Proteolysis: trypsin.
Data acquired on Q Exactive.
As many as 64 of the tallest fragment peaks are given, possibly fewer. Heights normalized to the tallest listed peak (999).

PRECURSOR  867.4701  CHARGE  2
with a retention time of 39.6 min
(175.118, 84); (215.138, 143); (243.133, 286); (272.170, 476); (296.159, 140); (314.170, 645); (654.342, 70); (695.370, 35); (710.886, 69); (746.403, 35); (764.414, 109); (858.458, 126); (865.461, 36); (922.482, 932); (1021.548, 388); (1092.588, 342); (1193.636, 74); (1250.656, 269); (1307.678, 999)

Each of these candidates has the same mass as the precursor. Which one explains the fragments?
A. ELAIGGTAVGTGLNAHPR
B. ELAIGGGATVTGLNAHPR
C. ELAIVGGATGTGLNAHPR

Answer: A
Matched b and y ions: 15 for A, 12 for B and 11 for C.

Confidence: 0.99
Peaks accounted for:
175.118 → y1
272.170 → y2
764.414 → y7
865.461 → y8
922.482 → y9
1021.548 → y10
1092.588 → y11
1193.636 → y12
1250.656 → y13
1307.678 → y14
654.342 → y14 2+
710.886 → y15 2+
746.403 → y16 2+
243.133 → b2
314.170 → b3
296.159 → b3-H2O
695.370 → b8-H2O
215.138 → a2
858.458 → prec-H2O 2+